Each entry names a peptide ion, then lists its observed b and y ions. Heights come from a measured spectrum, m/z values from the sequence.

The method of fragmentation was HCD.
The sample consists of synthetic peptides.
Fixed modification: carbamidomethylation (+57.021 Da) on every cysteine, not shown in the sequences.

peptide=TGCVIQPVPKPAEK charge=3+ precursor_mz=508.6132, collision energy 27
147.113=0.075 = y1
159.076=0.265 = b2
276.155=0.016 = y2
319.107=0.323 = b3
335.200=0.139 = y6²⁺
418.175=0.148 = b4
433.261=0.260 = y8²⁺
444.245=0.209 = y4
497.290=0.117 = y9²⁺
531.260=0.105 = b5
553.832=0.450 = y10²⁺
572.340=0.010 = y5
603.366=0.582 = y11²⁺
659.318=0.228 = b6
669.393=0.925 = y6
683.382=0.406 = y12²⁺
711.892=0.278 = y13²⁺
756.371=0.035 = b7
768.461=0.040 = y7
865.514=1.000 = y8
993.573=0.034 = y9
1106.657=0.051 = y10

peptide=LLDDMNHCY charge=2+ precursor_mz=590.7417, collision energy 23
182.081=0.172 = y1
227.175=0.305 = b2
342.202=0.072 = b3
457.229=0.036 = b4
477.658=0.026 = y7²⁺
479.171=0.033 = y3
534.200=0.053 = y8²⁺
588.270=0.017 = b5
593.214=0.084 = y4
724.254=0.056 = y5
839.281=0.101 = y6
954.308=1.000 = y7
1067.392=0.138 = y8

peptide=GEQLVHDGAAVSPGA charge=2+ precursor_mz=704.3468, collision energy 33
147.076=0.044 = y2
244.129=1.000 = y3
315.130=0.039 = b3
331.161=0.278 = y4
428.214=0.051 = b4
527.282=0.026 = b5
664.341=0.099 = b6
779.368=0.063 = b7
836.390=0.036 = b8
907.427=0.141 = b9
978.464=0.259 = b10
1077.532=0.189 = b11
1164.564=0.197 = b12

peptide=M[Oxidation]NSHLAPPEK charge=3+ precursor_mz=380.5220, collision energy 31
147.113=0.205 = y1
235.634=0.257 = y4²⁺
243.592=0.020 = b4²⁺
262.086=0.033 = b2
276.155=0.094 = y2
300.134=0.041 = b5²⁺
335.652=0.049 = b6²⁺
349.118=0.080 = b3
373.208=0.575 = y3
384.179=0.021 = b7²⁺
396.224=0.051 = y7²⁺
439.740=0.046 = y8²⁺
470.261=1.000 = y4
486.177=0.185 = b4
496.762=0.029 = y9²⁺
541.298=0.169 = y5
599.261=0.032 = b5
654.382=0.069 = y6
670.298=0.085 = b6
791.441=0.006 = y7